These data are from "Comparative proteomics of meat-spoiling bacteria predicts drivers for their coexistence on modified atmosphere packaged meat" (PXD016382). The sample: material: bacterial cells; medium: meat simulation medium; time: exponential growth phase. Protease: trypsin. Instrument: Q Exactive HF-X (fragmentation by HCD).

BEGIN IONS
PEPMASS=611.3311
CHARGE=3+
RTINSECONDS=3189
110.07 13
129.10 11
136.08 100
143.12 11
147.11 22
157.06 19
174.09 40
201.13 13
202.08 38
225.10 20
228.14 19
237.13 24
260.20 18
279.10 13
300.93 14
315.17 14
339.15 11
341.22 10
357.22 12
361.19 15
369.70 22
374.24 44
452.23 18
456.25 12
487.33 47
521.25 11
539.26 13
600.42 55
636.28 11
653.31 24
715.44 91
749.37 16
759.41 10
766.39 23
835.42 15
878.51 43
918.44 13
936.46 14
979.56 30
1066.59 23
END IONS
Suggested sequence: NSLSHNLSTYDLLNIK (prob. 99%)
PTMs: none | Elemental formula: C80H130N22O27 | Monoisotopic mass: 1830.9476 Da | Explained intensity: 88% | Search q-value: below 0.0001 | Organism: Leuconostoc gelidum | Measured neutral mass: 1830.971 Da | Order taken from the database: N1-S2, S4-H5
Peak identities: 110.07 H immonium | 129.10 y1-18 | 136.08 Y immonium | 147.11 y1 | 174.09 a2 | 201.13 int SL | 202.08 b2 | 225.10 int SH | 228.14 int NL | 260.20 y2 | 279.10 int YD | 315.17 b3 | 339.15 int SHN | 341.22 int LLN | 357.22 y3-17 | 374.24 y3 | 452.23 int LSHN | 456.25 int DLLN | 487.33 y4 | 521.25 b5-18 | 539.26 b5 | 600.42 y5 | 636.28 b6-17 | 653.31 b6 | 715.44 y6 | 749.37 b7-17 | 759.41 y13^2 | 766.39 b7 | 835.42 b8-18 | 878.51 y7 | 936.46 b9-18 | 979.56 y8 | 1066.59 y9